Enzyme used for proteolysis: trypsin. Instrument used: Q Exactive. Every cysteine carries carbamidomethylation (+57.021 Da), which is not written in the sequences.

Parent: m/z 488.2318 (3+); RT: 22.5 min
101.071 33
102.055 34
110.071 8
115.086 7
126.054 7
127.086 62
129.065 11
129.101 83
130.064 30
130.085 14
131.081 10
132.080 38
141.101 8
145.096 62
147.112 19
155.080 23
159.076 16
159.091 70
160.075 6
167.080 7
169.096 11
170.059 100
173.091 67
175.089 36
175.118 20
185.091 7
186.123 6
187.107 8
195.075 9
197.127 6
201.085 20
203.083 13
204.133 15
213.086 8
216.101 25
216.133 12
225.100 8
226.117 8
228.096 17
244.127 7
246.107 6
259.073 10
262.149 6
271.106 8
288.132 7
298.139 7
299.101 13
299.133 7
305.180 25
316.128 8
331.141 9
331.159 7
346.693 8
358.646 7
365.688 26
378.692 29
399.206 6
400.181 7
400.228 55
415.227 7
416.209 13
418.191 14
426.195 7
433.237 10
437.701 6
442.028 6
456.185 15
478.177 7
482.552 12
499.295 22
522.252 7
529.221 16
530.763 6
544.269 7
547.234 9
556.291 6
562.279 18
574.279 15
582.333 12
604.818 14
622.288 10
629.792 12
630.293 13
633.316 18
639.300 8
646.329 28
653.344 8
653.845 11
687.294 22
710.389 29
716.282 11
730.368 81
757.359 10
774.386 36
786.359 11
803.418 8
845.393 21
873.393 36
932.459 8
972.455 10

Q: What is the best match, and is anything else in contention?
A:
1) WESSKDPAEQTGK (prob. 99%)

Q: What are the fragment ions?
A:
| m/z | ion |
|---|---|
| 129.101 | y1-H2O |
| 730.368 | y7 |
| 159.091 | immonium W |
| 102.055 | immonium E |
| 101.071 | immonium Q |
| 365.688 | y7++ |
| 305.180 | y3 |
| 845.393 | y8 |
| 147.112 | y1 |
| 562.279 | y5 |
| 633.316 | y6 |
| 574.279 | y11++ |
| 204.133 | y2 |
| 130.085 | y1-NH3 |
| 418.191 | internal SSKD |
| 630.293 | y12-NH3++ |
| 416.209 | y4-NH3 |
| 482.552 | prec-NH3+++ |
| 629.792 | y12-H2O++ |
| 716.282 | b6-NH3 |
| 433.237 | y4 |
| 187.107 | y2-NH3 |
| 316.128 | b2 |
| 288.132 | a2 |
| 358.646 | b6-NH3++ |
| 298.139 | internal PAE |
| 415.227 | y4-H2O |
| 331.159 | internal SKD |
| 522.252 | y10-NH3++ |
| 426.195 | internal PAEQ |
| 544.269 | y5-H2O |
| 186.123 | y2-H2O |
| 530.763 | y10++ |
Probably co-isolated: AMQM(ox)VPQR, 2+, precursor 488.74. Ions: y1 175.118, b2 203.083, b3 331.141, y3 400.228, b4 478.177, y4 499.295, y5 646.329, y6 774.386